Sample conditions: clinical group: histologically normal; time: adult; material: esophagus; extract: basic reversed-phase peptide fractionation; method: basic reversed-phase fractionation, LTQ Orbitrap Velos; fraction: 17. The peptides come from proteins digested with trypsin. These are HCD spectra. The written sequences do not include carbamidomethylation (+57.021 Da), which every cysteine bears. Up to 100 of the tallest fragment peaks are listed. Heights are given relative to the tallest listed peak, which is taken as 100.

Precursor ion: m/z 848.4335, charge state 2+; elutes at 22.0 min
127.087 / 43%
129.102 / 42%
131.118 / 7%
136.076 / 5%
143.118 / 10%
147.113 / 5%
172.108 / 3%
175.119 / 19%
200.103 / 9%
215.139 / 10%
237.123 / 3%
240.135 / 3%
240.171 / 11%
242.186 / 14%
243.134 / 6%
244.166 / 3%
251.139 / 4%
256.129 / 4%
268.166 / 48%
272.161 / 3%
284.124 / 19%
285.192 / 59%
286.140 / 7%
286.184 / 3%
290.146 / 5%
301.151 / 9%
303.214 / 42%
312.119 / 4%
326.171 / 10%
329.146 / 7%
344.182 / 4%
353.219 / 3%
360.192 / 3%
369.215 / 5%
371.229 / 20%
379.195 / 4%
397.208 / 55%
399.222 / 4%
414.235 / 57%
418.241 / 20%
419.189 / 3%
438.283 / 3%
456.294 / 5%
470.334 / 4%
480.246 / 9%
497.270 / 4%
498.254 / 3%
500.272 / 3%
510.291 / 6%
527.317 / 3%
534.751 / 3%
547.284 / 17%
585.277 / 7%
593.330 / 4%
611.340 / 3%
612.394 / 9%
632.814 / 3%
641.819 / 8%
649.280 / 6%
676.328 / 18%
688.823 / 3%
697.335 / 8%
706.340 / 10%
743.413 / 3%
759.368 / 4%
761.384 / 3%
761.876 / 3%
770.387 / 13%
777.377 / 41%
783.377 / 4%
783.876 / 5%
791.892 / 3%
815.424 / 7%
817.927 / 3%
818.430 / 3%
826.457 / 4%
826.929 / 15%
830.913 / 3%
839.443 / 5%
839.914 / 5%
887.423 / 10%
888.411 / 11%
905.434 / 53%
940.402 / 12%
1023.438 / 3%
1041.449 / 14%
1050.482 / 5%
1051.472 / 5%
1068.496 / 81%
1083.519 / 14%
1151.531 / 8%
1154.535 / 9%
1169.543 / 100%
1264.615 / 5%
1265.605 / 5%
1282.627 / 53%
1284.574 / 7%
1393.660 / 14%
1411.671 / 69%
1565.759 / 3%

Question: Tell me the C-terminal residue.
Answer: Lysine, i.e. K.

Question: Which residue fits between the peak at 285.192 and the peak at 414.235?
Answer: The difference is 129.043, which corresponds to glutamate (E), residue mass 129.043.

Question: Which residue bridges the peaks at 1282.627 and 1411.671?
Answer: The separation is 129.044, consistent with glutamate (E) at residue mass 129.043.

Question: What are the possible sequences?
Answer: (+43.01)-IKELTYQTEEDRK [high]

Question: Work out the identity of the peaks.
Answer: y9 at 1169.543, y8 at 1068.496, y11 at 1411.671, b2 at 285.192, b3 at 414.235, b3-NH3 at 397.208, y7 at 905.434, y10 at 1282.627, b2-NH3 at 268.166, a1 at 129.102, y2 at 303.214, y6 at 777.377, y3 at 418.241, KEL internal at 371.229, y5 at 676.328, y4 at 547.284, b11 at 1393.660, y12²⁺ at 770.387, y7-NH3 at 888.411, ELT-H2O internal at 326.171, LT internal at 215.139, y7-H2O at 887.423, y11²⁺ at 706.340, y9-H2O at 1151.531, y10²⁺ at 641.819, b11²⁺ at 697.335, y9²⁺ at 585.277, b4-NH3 at 510.291, EL internal at 243.134, p-NH3²⁺ at 839.914, y8-H2O at 1050.482, imm(Y) at 136.076, y10-NH3 at 1265.605, y10-H2O at 1264.615, y8-NH3 at 1051.472, y1 at 147.113, ELT internal at 344.182, y6-H2O at 759.368, y12-NH3²⁺ at 761.876, y8²⁺ at 534.751, b4 at 527.317, y10-H2O²⁺ at 632.814, b5-NH3 at 611.340, y2-NH3 at 286.184, y12-H2O²⁺ at 761.384, KEL-H2O internal at 353.219

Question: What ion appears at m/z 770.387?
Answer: m/z 770.387 is labelled y12²⁺, which refers to the last 12 residues (KELTYQTEEDRK), charge 2+.